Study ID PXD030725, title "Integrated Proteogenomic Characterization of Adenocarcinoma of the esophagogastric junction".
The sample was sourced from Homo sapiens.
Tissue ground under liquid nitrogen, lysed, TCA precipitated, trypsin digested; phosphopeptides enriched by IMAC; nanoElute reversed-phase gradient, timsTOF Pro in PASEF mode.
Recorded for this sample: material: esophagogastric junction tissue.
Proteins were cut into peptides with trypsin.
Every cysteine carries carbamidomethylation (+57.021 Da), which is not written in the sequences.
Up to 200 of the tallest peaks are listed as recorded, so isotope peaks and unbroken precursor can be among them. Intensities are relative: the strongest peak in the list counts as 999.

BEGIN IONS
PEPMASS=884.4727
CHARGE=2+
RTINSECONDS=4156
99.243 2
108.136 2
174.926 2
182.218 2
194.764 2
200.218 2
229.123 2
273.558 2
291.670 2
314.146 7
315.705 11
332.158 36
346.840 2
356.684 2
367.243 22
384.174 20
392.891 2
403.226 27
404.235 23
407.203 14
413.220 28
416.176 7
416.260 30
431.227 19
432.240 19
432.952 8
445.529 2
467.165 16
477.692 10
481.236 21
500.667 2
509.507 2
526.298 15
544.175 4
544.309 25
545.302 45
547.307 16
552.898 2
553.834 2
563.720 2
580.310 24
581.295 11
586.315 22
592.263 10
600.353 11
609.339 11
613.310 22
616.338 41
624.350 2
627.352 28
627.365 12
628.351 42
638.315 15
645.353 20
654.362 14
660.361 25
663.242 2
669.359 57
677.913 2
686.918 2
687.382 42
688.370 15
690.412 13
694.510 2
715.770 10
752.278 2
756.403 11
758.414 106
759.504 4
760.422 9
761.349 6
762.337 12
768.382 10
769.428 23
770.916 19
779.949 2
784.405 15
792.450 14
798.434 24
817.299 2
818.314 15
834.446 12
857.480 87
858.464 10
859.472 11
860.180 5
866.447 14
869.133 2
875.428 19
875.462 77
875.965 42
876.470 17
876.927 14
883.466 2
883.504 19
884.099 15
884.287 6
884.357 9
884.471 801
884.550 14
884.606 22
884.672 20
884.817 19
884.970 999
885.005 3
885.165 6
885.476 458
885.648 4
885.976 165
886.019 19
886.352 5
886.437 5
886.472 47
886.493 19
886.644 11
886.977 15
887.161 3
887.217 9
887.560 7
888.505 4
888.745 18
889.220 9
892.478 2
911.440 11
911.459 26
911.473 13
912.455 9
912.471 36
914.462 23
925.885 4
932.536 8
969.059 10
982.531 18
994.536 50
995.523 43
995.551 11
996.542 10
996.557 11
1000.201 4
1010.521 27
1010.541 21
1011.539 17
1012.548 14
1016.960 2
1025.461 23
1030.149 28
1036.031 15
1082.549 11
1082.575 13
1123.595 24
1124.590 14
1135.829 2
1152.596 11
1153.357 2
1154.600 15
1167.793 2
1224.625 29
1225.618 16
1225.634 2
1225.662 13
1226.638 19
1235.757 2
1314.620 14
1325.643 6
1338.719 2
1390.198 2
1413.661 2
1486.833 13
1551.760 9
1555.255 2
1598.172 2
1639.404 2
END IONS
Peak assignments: 314.146 [b3-H2O], 332.158 [b3], 413.220 [b4-H2O], 416.260 [y4], 431.227 [b4], 481.236 [internal-LTEH], 526.298 [b5-H2O], 544.309 [b5], 545.302 [y5], 616.338 [y6], 627.352 [b6-H2O], 645.353 [b6], 660.361 [y13-H2O++], 669.359 [y13++], 687.382 [y7], 758.414 [y8], 857.480 [y9], 875.462 [precursor-H2O++], 875.965 [precursor-H2O++ iso1], 876.470 [precursor-H2O++ iso2], 883.466 [a8], 884.471 [precursor++], 911.459 [b8], 912.455 [b8 iso1], 982.531 [a9], 994.536 [y10], 1010.521 [b9], 1152.596 [b11], 1224.625 [y12], 1225.634 [y12 iso1]
Assignment: (+26)-FGTVLTEHVAAAELGAR - likely, 75%; else another sequence or form - unlikely, 25%
Observed mass: 1766.931 Da